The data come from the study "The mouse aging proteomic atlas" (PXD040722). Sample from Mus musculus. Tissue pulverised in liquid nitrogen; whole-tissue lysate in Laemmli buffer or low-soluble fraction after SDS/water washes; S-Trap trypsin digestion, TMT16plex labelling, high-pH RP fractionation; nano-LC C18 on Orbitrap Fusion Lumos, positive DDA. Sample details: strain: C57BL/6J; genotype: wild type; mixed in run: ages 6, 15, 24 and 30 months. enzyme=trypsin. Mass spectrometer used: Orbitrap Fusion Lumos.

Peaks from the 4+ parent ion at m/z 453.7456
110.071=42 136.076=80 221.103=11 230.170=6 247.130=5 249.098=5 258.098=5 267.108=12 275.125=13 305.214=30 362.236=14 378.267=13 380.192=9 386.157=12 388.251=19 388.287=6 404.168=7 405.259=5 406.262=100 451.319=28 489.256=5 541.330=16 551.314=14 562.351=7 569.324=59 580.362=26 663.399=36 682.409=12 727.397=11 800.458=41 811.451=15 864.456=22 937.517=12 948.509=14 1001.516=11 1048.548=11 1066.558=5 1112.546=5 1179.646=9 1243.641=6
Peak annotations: y1 451.319; y2 580.362; y3 727.397; y4 864.456; y5 1001.516; y7 1243.641; b1 406.262; b2 569.324; b3 682.409; b4 811.451; b5 948.509; y2-H2O 562.351; y3-CH4SO 663.399; y4-CH4SO 800.458; y5-CH4SO 937.517; y6-CH4SO 1066.558; y6-H2O 1112.546; y7-CH4SO 1179.646; b2-H2O 551.314; a1 378.267; a2 541.330; int(HH-CO) 247.130; int(EH-H2O) 249.098; int(EH) 267.108; int(HH) 275.125; int(LEH) 380.192; int(EHH-H2O) 386.157; int(EHH) 404.168; immonium H 110.071; immonium Y 136.076; cleaved tag 305.214
First choice: (tmtpro)-TYLEHHM(ox)EK(tmtpro) [high]
Calculated monoisotopic mass: 1810.9533 Da
Backbone bonds with an ion: 8 of 8
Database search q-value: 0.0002
From protein: Arsenite methyltransferase (As3mt, Q91WU5)
Taxon: Mus musculus